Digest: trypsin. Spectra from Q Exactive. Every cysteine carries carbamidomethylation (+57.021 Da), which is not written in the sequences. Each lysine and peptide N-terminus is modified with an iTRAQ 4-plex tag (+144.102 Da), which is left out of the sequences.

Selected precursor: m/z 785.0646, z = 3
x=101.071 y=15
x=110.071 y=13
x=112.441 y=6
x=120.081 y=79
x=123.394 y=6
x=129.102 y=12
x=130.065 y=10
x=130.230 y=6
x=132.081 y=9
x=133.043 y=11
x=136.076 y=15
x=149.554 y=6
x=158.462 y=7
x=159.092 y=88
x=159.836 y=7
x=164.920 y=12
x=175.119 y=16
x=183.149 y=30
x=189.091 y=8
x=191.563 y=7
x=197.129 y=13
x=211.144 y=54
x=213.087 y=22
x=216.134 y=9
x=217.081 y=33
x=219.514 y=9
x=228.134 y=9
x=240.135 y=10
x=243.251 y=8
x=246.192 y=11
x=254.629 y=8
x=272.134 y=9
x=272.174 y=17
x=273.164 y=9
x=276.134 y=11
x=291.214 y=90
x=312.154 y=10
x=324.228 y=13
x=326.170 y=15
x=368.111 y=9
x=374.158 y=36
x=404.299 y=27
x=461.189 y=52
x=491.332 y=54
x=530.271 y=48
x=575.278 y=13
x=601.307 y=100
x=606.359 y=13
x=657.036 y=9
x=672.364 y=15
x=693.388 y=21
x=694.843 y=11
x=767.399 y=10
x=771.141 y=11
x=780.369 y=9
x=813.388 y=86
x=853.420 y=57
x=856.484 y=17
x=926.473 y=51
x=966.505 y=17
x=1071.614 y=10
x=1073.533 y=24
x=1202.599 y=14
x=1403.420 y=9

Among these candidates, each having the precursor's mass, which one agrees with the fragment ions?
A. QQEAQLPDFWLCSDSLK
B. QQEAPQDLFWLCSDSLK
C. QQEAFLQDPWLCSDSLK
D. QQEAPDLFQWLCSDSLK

Option D, QQEAPDLFQWLCSDSLK.

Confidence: 99%
Matched peaks: 101.071 -> imm(Q), 120.081 -> imm(F), 133.043 -> imm(C(cam)), 159.092 -> imm(W), 213.087 -> internal PD, 273.164 -> b1, 276.134 -> internal FQ, 291.214 -> y1, 326.170 -> internal PDL, 404.299 -> y2, 491.332 -> y3, 530.271 -> b3, 601.307 -> b4, 606.359 -> y4, 693.388 -> y5, 813.388 -> b6, 853.420 -> y6, 926.473 -> b7, 966.505 -> y7, 1073.533 -> b8